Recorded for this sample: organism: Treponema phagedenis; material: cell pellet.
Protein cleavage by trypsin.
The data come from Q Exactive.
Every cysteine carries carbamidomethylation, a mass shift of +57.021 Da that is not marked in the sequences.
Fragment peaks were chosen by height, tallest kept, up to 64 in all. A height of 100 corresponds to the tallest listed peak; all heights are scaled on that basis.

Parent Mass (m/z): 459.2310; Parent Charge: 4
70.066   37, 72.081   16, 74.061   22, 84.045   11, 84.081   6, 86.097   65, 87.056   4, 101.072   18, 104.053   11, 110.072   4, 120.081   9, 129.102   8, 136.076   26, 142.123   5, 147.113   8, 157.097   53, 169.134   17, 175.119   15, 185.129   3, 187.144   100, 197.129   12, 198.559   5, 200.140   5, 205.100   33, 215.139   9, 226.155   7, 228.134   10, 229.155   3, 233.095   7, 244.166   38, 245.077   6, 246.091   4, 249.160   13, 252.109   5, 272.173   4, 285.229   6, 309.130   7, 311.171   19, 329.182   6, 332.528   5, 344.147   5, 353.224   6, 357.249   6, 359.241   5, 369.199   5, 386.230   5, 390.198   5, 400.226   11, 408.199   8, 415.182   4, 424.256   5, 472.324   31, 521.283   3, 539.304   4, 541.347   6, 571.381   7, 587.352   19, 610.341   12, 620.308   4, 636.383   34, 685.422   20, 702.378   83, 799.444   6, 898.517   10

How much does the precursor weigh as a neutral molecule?
Evaluating 4 × (m/z − 1.00728) gives 1832.895 Da.

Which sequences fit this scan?
NHGVIQSMDEIAAVGHR, 0.99

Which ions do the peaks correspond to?
ion	m/z
y1	175.12
y3	369.20
y5	539.30
y6	610.34
b2	252.11
b3	309.13
b4	408.20
b5	521.28
a1	87.06
imm V	72.08
imm E-H2O	84.05
imm L/I	86.10
imm Q	101.07
imm M	104.05
imm H	110.07
Probably co-isolated: TIDDLALR, charge 2, m/z 458.76; its peaks: b2 215.14, y3 359.24, y4 472.32, y5 587.35, y6 702.38